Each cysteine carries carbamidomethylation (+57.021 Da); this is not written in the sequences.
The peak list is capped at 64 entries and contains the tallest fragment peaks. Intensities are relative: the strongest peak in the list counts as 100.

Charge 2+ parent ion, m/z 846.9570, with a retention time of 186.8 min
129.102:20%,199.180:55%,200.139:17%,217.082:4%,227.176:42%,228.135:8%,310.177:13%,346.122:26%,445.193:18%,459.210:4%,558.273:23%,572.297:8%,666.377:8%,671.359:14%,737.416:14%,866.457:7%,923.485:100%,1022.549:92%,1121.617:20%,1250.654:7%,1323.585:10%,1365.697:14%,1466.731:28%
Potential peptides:
1. ILTDEVVGEAATALYK | almost certain
Mods: none | Chemical formula: C76H125N17O26 | Error: +0.8 ppm | Share of listed intensity explained: 90% | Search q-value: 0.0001 | Protein match: Methionine synthase (metH, Q88KB5) | Taxon: Pseudomonas putida | Precursor neutral mass: 1691.899 Da | Order taken from the database: A11-L14, Y15-K16
Interpreted peaks: 129.10 [y1-H2O], 199.18 [a2], 217.08 [TD internal], 227.18 [b2], 310.18 [y2], 346.12 [TDE internal], 445.19 [TDEV internal], 459.21 [LTDE internal], 572.30 [b5], 666.38 [y6], 671.36 [b6], 737.42 [y7], 866.46 [y8], 923.49 [y9], 1022.55 [y10], 1121.62 [y11], 1250.65 [y12], 1365.70 [y13], 1466.73 [y14]

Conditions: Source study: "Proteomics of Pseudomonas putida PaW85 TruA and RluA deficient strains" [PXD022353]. The origin of the sample is Pseudomonas putida KT2440. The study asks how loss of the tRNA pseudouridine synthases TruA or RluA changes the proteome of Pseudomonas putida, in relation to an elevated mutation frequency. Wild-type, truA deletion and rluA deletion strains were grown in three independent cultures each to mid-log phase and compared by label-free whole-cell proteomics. Enzyme used for proteolysis: trypsin. Instrument: LTQ Orbitrap XL.